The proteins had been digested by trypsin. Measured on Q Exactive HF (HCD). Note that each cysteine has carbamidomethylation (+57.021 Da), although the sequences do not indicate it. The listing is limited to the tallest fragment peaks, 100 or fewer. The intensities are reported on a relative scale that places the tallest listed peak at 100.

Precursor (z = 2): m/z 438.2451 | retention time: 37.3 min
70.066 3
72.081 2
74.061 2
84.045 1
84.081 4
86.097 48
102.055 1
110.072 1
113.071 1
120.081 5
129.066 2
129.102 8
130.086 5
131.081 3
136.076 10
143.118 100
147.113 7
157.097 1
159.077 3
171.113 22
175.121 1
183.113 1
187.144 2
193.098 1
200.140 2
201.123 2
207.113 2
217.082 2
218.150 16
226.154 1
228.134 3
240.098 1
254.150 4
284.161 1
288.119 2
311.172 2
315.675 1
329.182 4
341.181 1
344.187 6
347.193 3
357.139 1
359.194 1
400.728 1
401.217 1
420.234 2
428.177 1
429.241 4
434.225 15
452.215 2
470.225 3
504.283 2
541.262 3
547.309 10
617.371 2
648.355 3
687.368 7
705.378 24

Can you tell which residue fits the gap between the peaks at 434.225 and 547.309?
The spacing comes out at 113.084. That corresponds to leucine or isoleucine (L/I), residue mass 113.084.

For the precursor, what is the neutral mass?
874.476 Da; that is (m/z − 1.00728) times 2.

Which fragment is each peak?
143.12 -> a2, 86.10 -> imm. L/I, 705.38 -> y7, 171.11 -> b2, 218.15 -> y2, 434.23 -> y4, 547.31 -> y5, 129.10 -> y1-H2O, 687.37 -> y7-H2O, 147.11 -> y1, 344.19 -> y7-H2O++, 130.09 -> y1-NH3, 329.18 -> b4, 84.08 -> imm. K-NH3, 429.24 -> parent-H2O++, 648.36 -> y6, 228.13 -> b3, 159.08 -> internal-GT, 131.08 -> internal-GT-CO, 347.19 -> y3, 74.06 -> imm. T, 288.12 -> internal-SEA, 311.17 -> b4-H2O, 200.14 -> a3, 201.12 -> y2-NH3, 217.08 -> internal-SE, 400.73 -> y8-H2O++, 401.22 -> y8-NH3++, 102.06 -> imm. E, 84.05 -> imm. E-H2O, 359.19 -> internal-GTIS, 315.68 -> y6-H2O++

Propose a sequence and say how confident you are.
GLGTISEAK
Probability: 99%

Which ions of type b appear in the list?
b2, b3 and b4.

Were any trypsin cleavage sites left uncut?
None were missed.

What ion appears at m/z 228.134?
The signal at m/z 228.134 is annotated b3: the first 3 residues (GLG), charge 1+.